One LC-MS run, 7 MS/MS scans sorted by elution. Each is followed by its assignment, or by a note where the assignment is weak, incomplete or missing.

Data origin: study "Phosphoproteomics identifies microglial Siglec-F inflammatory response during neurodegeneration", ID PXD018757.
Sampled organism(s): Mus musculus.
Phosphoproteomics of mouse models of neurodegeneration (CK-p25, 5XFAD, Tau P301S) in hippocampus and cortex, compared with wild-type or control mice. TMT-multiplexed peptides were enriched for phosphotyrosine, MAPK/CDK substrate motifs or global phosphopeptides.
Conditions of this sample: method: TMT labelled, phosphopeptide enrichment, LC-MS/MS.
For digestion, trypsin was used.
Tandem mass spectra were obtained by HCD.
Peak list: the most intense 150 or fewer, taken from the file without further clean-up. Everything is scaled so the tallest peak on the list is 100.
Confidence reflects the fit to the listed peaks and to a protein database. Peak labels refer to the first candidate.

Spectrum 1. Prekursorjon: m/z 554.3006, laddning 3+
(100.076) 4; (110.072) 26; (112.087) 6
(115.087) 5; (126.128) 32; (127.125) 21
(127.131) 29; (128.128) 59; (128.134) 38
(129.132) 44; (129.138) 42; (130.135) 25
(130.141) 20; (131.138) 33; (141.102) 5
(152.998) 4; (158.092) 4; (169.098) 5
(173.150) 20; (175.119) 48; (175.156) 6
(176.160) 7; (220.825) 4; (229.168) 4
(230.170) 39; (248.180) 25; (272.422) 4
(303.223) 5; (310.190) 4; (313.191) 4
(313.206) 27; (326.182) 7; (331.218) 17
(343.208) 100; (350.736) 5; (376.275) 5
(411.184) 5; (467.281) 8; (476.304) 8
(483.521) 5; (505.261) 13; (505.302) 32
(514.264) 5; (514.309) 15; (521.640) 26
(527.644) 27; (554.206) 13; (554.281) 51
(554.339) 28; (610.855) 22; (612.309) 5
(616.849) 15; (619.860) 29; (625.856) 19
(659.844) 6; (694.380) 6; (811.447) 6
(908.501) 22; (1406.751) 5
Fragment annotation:
175.119 y1 +R
343.208 y3 +PA
612.309 y6 +PGD
331.218 b1 +(tmt)-T
659.844 b8^2
158.092 y1-NH3
326.182 y3-NH3
616.849 y10-H3PO4^2
476.304 b5-H3PO4^2
610.855 b8-H3PO4^2
303.223 a1
521.640 precursor-H3PO4^3
112.087 imm. R-NH3
230.170 intact tag
126.128 reporter
127.125 reporter
127.131 reporter
128.128 reporter
128.134 reporter
129.132 reporter
129.138 reporter
130.135 reporter
130.141 reporter
131.138 reporter
Proposed peptide: (tmt)-TPPK(tmt)S(ph)PGDPAR
Estimated probability: 55%
Alternatives: (tmt)-T(ph)PPK(tmt)SPGDPAR, 35%
Species: Mus musculus

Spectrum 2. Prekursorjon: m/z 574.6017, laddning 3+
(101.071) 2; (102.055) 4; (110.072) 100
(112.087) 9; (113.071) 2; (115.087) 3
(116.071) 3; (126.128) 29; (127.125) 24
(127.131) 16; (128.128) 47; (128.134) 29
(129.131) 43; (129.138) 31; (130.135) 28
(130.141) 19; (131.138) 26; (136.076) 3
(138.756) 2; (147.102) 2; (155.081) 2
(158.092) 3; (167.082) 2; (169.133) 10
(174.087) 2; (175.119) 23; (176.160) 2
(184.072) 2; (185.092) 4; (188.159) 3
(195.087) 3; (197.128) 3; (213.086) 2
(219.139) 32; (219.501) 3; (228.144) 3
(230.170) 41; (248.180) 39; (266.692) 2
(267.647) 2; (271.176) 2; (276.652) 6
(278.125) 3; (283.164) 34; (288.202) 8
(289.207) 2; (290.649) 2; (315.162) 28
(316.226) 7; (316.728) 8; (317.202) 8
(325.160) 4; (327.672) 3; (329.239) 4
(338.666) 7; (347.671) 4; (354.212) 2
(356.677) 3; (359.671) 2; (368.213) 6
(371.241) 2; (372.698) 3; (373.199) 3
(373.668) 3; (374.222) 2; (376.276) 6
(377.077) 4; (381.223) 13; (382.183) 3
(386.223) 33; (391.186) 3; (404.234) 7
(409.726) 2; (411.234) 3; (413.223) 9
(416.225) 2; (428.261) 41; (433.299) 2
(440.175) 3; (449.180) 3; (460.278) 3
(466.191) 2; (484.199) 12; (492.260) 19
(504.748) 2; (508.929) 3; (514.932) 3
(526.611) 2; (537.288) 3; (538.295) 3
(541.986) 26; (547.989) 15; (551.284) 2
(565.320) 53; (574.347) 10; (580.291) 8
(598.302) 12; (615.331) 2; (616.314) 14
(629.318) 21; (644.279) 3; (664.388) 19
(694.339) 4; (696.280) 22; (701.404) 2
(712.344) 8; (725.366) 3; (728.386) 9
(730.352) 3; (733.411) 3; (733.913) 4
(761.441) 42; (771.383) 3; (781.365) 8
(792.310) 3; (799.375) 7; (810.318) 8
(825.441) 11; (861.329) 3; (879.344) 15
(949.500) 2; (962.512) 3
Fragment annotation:
175.119 y1 +R
288.202 y2 +L
492.260 y4 +GM(ox)
629.318 y5 +H
315.162 y5^2
728.386 y6 +V
825.441 y7 +P
413.223 y7^2
317.202 b1 +(tmt)-S
484.199 b2 +S(ph)
696.280 b4 +PD
810.318 b5 +N
644.279 b10^2
158.092 y1-NH3
271.176 y2-NH3
371.241 y3-CH4SO
428.261 y4-CH4SO
565.320 y5-CH4SO
283.164 y5-CH4SO^2
664.388 y6-CH4SO
761.441 y7-CH4SO
381.223 y7-CH4SO^2
962.512 y9-CH4SO
386.223 b2-H3PO4
466.191 b2-H2O
598.302 b4-H3PO4
712.344 b5-H3PO4
792.310 b5-H2O
799.375 b6-H3PO4
879.344 b6-H2O
110.072 imm. H
112.087 imm. R-NH3
230.170 intact tag
126.128 reporter
127.125 reporter
127.131 reporter
128.128 reporter
128.134 reporter
129.131 reporter
129.138 reporter
130.135 reporter
130.141 reporter
131.138 reporter
289.207 y2+i
Proposed peptide: (tmt)-SS(ph)PDNSPVHGM(ox)LR
Estimated probability: 98%
Alternatives: nothing close
Mass error: +1.5 ppm; Cleavages seen: 11 of 12; Species: Mus musculus

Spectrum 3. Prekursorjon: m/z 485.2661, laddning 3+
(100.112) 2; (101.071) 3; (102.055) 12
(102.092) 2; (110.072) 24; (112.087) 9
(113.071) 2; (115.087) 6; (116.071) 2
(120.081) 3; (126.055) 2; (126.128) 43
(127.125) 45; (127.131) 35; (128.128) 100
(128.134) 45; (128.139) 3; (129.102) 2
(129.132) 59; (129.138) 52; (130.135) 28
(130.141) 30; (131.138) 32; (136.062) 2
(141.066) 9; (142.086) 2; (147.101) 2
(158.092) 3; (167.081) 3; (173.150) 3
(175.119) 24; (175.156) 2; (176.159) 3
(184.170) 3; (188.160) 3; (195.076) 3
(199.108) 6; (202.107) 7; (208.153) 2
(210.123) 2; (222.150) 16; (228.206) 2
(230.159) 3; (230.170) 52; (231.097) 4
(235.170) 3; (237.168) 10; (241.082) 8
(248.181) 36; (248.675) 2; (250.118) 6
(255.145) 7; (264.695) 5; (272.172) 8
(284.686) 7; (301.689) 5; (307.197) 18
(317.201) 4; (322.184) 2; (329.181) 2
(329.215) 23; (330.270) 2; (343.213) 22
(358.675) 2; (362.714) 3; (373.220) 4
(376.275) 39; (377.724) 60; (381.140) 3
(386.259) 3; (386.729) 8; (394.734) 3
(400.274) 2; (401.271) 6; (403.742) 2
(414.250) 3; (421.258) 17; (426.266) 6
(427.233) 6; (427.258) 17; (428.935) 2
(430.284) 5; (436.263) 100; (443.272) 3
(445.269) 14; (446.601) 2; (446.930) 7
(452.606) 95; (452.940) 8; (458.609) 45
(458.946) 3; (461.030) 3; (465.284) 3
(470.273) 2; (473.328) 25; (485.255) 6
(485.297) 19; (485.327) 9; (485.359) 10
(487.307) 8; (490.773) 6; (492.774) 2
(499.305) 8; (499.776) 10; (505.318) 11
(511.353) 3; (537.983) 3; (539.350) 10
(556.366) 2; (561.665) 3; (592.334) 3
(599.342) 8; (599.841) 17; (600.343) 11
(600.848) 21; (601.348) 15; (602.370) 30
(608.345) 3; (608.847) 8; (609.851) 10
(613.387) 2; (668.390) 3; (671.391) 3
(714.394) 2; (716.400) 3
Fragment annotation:
376.275 y1 +K(tmt)
505.318 y2 +E
602.370 y3 +P
301.689 y3^2
222.150 b2^2 +(tmt)-GR
343.213 b4^2 +IE
487.307 y2-H2O
671.391 y4-H3PO4
426.266 b2-NH3
539.350 b3-NH3
668.390 b4-NH3
377.724 b5-H3PO4^2
490.773 b7-H3PO4^2
452.606 precursor-H3PO4^3
102.055 imm. E
112.087 imm. R-NH3
230.170 intact tag
126.128 reporter
127.125 reporter
127.131 reporter
128.128 reporter
128.134 reporter
128.139 reporter
129.132 reporter
129.138 reporter
130.135 reporter
130.141 reporter
131.138 reporter
452.940 precursor-H3PO4^3+i
Proposed peptide: (tmt)-GRIES(ph)PEK(tmt)
Estimated probability: 99%
Alternatives: nothing close
Mass error: +1.5 ppm; Cleavages seen: 5 of 7; Species: Mus musculus

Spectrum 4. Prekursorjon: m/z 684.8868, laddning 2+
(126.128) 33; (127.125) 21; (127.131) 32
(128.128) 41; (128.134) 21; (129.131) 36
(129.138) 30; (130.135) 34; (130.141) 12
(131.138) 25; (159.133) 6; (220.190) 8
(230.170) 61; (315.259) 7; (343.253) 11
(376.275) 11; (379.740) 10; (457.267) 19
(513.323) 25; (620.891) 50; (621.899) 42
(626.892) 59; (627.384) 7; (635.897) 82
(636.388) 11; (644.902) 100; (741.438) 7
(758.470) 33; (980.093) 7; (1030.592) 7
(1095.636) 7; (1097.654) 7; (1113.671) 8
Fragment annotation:
376.275 y1 +K(tmt)
758.470 y4 +PER
379.740 y4^2
343.253 b1 +(tmt)-I
741.438 y4-NH3
513.323 b3-H3PO4
315.259 a1
635.897 precursor-H3PO4^2
230.170 intact tag
126.128 reporter
127.125 reporter
127.131 reporter
128.128 reporter
128.134 reporter
129.131 reporter
129.138 reporter
130.135 reporter
130.141 reporter
131.138 reporter
Proposed peptide: (tmt)-IST(ph)PERK(tmt)
Estimated probability: 70%
Alternatives: (tmt)-IS(ph)TPERK(tmt), 25%
Species: Mus musculus

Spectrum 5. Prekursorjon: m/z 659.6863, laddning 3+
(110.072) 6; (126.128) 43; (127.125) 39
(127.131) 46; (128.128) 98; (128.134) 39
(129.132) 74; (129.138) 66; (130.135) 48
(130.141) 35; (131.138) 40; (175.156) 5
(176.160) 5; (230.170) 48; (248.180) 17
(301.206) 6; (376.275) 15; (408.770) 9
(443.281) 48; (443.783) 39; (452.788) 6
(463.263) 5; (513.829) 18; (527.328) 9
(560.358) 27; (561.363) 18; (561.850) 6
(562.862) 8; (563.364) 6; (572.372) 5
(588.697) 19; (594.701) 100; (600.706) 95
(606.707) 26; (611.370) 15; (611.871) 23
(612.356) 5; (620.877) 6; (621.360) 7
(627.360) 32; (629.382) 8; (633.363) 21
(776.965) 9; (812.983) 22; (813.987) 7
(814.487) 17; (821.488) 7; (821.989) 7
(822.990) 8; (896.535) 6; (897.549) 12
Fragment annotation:
376.275 y1 +K(tmt)
560.358 y3 +PS
301.206 b1 +(tmt)-A
408.770 b4^2 +GTK(tmt)
629.382 y4-H3PO4
896.535 y7-H3PO4
443.281 b5-H3PO4^2
527.328 b7-H3PO4^2
230.170 intact tag
126.128 reporter
127.125 reporter
127.131 reporter
128.128 reporter
128.134 reporter
129.132 reporter
129.138 reporter
130.135 reporter
130.141 reporter
131.138 reporter
443.783 b5-H3PO4^2+i
561.363 y3+i
Proposed peptide: (tmt)-AGTK(tmt)S(ph)PAVS(ph)PSK(tmt)
Estimated probability: 98%
Alternatives: nothing close
Mass error: +0.9 ppm; Cleavages seen: 4 of 11; Species: Mus musculus

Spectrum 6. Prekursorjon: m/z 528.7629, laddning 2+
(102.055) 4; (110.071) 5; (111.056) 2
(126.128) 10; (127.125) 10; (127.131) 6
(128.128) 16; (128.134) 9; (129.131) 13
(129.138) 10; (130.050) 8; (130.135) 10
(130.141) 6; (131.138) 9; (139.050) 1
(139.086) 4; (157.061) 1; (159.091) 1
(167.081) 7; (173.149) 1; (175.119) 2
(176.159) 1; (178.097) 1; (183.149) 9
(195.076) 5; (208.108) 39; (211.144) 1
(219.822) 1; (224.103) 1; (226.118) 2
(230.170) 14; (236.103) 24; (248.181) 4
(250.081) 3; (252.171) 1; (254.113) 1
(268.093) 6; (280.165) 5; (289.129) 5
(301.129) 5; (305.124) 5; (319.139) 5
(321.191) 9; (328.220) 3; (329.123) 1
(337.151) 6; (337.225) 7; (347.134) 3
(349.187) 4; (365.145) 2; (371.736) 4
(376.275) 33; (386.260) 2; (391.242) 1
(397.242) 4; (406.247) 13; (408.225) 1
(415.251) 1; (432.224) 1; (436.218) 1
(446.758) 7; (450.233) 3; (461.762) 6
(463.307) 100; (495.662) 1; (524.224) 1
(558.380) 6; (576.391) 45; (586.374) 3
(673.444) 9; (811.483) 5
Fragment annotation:
376.275 y1 +K(tmt)
463.307 y2 +S
576.391 y3 +L
673.444 y4 +P
337.225 y4^2
558.380 y3-H2O
328.220 y4-H2O^2
371.736 y5-H3PO4^2
415.251 y6-H3PO4^2
102.055 a1
183.149 int PL-CO
211.144 int PL
230.170 intact tag
126.128 reporter
127.125 reporter
127.131 reporter
128.128 reporter
128.134 reporter
129.131 reporter
129.138 reporter
130.135 reporter
130.141 reporter
131.138 reporter
Proposed peptide: (ac)-SSS(ph)PLSK(tmt)
Estimated probability: 95%
Alternatives: nothing close
Mass error: +0.9 ppm; Cleavages seen: 4 of 6; Species: Mus musculus

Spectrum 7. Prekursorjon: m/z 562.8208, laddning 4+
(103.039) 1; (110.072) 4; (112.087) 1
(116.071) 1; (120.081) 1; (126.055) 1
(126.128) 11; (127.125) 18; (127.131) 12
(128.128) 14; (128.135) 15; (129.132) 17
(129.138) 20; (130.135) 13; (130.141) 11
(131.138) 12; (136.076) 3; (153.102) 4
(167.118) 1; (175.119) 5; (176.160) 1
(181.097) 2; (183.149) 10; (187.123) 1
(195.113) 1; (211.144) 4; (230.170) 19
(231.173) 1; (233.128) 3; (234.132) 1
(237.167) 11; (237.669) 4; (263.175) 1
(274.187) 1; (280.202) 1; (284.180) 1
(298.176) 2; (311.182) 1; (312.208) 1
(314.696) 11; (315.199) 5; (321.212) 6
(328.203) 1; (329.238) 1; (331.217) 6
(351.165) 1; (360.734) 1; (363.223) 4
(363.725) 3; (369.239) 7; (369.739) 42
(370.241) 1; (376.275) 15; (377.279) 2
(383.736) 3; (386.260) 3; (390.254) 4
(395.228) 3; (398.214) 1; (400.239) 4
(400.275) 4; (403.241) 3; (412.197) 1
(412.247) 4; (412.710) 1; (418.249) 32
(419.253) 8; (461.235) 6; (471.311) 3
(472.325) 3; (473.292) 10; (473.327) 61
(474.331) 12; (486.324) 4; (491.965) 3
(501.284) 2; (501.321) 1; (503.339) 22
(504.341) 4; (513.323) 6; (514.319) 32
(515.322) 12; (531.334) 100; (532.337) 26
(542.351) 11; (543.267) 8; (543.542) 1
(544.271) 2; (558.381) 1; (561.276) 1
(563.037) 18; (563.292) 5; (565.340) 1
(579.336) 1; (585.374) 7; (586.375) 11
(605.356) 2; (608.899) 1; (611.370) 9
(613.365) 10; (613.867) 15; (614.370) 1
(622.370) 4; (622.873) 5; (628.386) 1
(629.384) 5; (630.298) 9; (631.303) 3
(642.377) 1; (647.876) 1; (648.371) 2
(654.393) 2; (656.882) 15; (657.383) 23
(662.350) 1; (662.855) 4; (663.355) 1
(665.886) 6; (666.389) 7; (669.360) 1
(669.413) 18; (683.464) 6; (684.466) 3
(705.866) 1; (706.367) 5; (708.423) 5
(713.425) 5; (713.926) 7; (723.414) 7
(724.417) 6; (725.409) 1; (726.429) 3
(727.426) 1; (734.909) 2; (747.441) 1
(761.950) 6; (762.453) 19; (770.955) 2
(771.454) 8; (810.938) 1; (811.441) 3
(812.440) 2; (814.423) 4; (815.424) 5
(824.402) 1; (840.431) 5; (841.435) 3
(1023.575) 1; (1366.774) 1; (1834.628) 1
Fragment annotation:
376.275 y1 +K(tmt)
473.327 y2 +P
237.167 y2^2
683.464 y4 +PI
662.350 y9^2
705.866 y10^2 +S
810.938 y12^2 +PI
331.217 b1 +(tmt)-T
418.249 b2 +S
531.334 b3 +L
628.386 b4 +P
613.365 y9-H3PO4^2
656.882 y10-H3PO4^2
713.425 y11-H3PO4^2
761.950 y12-H3PO4^2
400.239 b2-H2O
513.323 b3-H2O
390.254 a2
503.339 a3
167.118 int PP-CO
183.149 int LP-CO
195.113 int PP
211.144 int LP
298.176 int SLP
311.182 int PGR
395.228 int SLPP
398.214 int SPGR
112.087 imm. R-NH3
136.076 imm. Y
230.170 intact tag
126.128 reporter
127.125 reporter
127.131 reporter
128.128 reporter
128.135 reporter
129.132 reporter
129.138 reporter
130.135 reporter
130.141 reporter
131.138 reporter
231.173 intact tag+i
237.669 y2^2+i
377.279 y1+i
419.253 b2+i
474.331 y2+i
504.341 a3+i
532.337 b3+i
613.867 y9-H3PO4^2+i
614.370 y9-H3PO4^2+2i
657.383 y10-H3PO4^2+i
684.466 y4+i
713.926 y11-H3PO4^2+i
Proposed peptide: (tmt)-TSLPPISPGRYS(ph)PIPK(tmt)
Estimated probability: 75%
Alternatives: (tmt)-TSLPPIS(ph)PGRYSPIPK(tmt), 25%
Species: Mus musculus